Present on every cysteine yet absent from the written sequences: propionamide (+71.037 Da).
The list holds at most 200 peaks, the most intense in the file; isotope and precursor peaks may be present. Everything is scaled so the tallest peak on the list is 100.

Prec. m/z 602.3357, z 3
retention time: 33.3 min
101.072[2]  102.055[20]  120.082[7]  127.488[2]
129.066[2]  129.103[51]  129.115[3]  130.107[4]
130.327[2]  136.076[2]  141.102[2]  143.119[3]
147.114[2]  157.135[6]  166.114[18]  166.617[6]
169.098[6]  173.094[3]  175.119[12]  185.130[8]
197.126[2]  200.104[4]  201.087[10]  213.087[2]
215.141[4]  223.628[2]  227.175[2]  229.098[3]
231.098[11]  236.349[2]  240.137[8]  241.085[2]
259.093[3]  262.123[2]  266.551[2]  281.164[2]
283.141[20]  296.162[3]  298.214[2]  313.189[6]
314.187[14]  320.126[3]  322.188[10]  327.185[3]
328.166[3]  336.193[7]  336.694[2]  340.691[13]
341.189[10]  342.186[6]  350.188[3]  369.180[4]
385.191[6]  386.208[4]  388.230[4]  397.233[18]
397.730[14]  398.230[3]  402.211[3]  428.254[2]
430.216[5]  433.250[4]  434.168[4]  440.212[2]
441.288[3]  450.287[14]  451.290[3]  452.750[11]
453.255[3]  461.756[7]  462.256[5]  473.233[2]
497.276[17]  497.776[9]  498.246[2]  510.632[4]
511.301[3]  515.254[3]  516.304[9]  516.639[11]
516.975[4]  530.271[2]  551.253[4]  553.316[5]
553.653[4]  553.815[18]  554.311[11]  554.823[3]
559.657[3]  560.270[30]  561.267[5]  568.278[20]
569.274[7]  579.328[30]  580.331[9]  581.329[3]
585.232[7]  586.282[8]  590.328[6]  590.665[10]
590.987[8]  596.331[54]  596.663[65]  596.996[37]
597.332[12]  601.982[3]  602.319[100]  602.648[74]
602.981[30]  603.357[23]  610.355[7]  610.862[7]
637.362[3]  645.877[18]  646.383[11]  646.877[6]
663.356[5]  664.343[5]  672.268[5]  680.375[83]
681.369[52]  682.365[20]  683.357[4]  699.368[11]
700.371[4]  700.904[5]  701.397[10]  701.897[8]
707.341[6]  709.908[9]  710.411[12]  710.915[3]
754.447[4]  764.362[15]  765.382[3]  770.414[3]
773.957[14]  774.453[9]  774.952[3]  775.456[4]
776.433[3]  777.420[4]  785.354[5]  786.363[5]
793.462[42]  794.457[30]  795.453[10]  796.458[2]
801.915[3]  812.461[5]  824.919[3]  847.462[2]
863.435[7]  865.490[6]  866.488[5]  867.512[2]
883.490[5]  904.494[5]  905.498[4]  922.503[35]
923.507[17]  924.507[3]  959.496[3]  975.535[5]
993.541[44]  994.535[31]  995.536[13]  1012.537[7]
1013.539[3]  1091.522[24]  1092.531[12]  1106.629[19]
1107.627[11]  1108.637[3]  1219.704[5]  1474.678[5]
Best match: EEKQAILAELTEKFR
Probability: 99%
Modifications: none | Formula: C80H133N21O26 | Calculated monoisotopic mass: 1803.9731 Da | Explained intensity: 57% | Bond coverage: 13 of 14 | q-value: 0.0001 | Protein: Large ribosomal subunit protein uL10 (rplJ, A0A1M6LZF4) | Measured neutral mass: 1803.985 Da | Stretches of unproven order: none
Peak annotations:
101.072,Imm-Q
102.055,a1
120.082,Imm-F
129.115,Imm-R
157.135,int(AI-CO)
173.094,int(AE-CO)
175.119,y1
185.130,int(AI)
200.104,int(QA)
201.087,int(AE)
215.141,int(LT)
227.175,int(IL)
231.098,a2
241.085,b2-H2O
259.093,b2
281.164,y4-H2O++
298.214,int(AIL)
313.189,int(QAI)
322.188,y2
340.691,y5++
341.189,b6-H2O++
350.188,b6++
369.180,b3-H2O
388.230,y6-H2O++
397.233,y6++
433.250,y3-NH3
450.287,y3
451.290,y3 isotope
452.750,y7-H2O++
453.255,y7-H2O++ isotope
461.756,y7++
462.256,y7++ isotope
497.276,y8++
497.776,y8++ isotope
515.254,b4
516.304,y13+++
516.639,y13+++ isotope
516.975,y13+++ 2nd isotope
553.815,y9++
554.311,y9++ isotope
568.278,b5-H2O
579.328,y4
580.331,y4 isotope
581.329,y4 2nd isotope
586.282,b5
596.331,precursor-H2O+++
596.663,precursor-NH3+++
596.996,precursor-NH3+++ isotope
597.332,precursor-NH3+++ 2nd isotope
610.355,y10++
610.862,y10++ isotope
637.362,y11-NH3++
645.877,y11++
646.383,y11++ isotope
663.356,y5-NH3
680.375,y5
681.369,b6-H2O
699.368,b6
700.371,b6 isotope
700.904,y12-H2O++
701.397,y12-NH3++
701.897,y12-NH3++ isotope
709.908,y12++
710.411,y12++ isotope
710.915,y12++ 2nd isotope
773.957,y13++
774.453,y13++ isotope
774.952,y13++ 2nd isotope
775.456,y13++ 3rd isotope
776.433,y6-NH3
793.462,y6
812.461,b7
865.490,b8-H2O
866.488,b8-H2O isotope
883.490,b8
904.494,y7-H2O
905.498,y7-H2O isotope
922.503,y7
923.507,y7 isotope
924.507,y7 2nd isotope
975.535,y8-H2O
993.541,y8
1012.537,b9
1013.539,b9 isotope
1106.629,y9
1107.627,y9 isotope
1108.637,y9 2nd isotope
1219.704,y10

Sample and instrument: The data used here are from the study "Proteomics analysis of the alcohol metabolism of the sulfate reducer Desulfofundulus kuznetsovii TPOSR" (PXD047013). The analysed material came from Desulfofundulus sp. TPOSR. Conditions of this sample: strain: TPOSR (DSM 110707); genome: GCF_011393055.1; material: cells; treatment: lactate (20 mM) as electron donor; time: mid-exponential phase. Enzyme used for proteolysis: trypsin. MS instrument: Orbitrap Exploris 480 | fragmentation: HCD.